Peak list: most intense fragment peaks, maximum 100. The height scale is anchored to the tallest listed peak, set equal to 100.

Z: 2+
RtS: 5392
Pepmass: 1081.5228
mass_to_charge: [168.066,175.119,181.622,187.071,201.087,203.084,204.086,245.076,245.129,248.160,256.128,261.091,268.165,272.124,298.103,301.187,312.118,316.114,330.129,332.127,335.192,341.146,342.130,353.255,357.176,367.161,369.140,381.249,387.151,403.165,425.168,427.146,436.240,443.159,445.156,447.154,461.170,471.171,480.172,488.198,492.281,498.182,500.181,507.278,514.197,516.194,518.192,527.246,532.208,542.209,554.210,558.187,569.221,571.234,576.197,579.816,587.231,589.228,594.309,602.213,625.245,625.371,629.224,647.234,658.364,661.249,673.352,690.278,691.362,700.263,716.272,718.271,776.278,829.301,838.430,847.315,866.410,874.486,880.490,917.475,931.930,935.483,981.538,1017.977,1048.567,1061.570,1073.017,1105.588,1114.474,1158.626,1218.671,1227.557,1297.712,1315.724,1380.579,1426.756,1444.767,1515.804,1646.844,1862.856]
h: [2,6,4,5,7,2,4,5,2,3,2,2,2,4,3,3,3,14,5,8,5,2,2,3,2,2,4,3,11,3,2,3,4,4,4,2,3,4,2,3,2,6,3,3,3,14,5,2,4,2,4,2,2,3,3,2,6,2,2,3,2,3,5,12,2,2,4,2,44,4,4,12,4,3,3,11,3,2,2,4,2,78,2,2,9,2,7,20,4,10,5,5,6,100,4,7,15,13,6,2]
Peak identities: 248.160 = y2; 335.192 = y3; 436.240 = y4; 507.278 = y5; 594.309 = y6; 691.362 = y7; 838.430 = y8; 935.483 = y9; 1048.567 = y10; 1105.588 = y11; 1218.671 = y12; 1315.724 = y13; 658.364 = y13++; 1444.767 = y14; 1515.804 = y15; 1646.844 = y16; 187.071 = b2; 316.114 = b3; 387.151 = b4; 516.194 = b5; 647.234 = b6; 718.271 = b7; 847.315 = b8; 1114.474 = b11; 1227.557 = b12; 673.352 = y7-H2O; 917.475 = y9-H2O; 1297.712 = y13-H2O; 1426.756 = y14-H2O; 298.103 = b3-H2O; 369.140 = b4-H2O; 498.182 = b5-H2O; 629.224 = b6-H2O; 700.263 = b7-H2O; 829.301 = b8-H2O; 488.198 = a5; 690.278 = a7; 201.087 = internal-EA; 203.084 = internal-MA; 245.076 = internal-DE; 245.129 = internal-PF; 256.128 = internal-PSA; 261.091 = internal-EM; 268.165 = internal-PLG; 312.118 = internal-EAE-H2O; 330.129 = internal-EAE; 332.127 = internal-AEM; 357.176 = internal-PSAT; 381.249 = internal-PLGL; 403.165 = internal-AEMA; 445.156 = internal-DEAE; 461.170 = internal-EAEM; 625.371 = internal-PLGLPF
Peptide call: ADEAEMAEPLGLPFPSATSTK (99%)
PTMs: none
Elemental formula: C94H148N22O34S
Theoretical neutral mass: 2161.0249 Da
Bonds covered: 18 of 20
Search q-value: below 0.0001
Neutral mass: 2161.031 Da
Residues whose order the peaks leave open: A1-D2, T20-K21

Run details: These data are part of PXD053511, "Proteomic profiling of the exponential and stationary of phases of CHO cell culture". Source organism: Cricetulus griseus. Cells treated briefly with cycloheximide, pelleted, RIPA lysis with sonication, semi-automated SP3 tryptic digestion; nano-LC C18 (50 cm PepMap) 140 min gradient, Orbitrap Eclipse positive-mode DDA with HCD, Orbitrap MS2. Sample conditions: strain: CHO-K1GS (non-antibody producing); material: cell pellet; medium: CD FortiCHO with 4 mM L-glutamine; treatment: cycloheximide before harvest; dose: 100 µg/ml for 5 min; time: 96 h (exponential phase). Digestion enzyme: trypsin. The measurements used Orbitrap Eclipse as the mass spectrometer and HCD for fragmentation.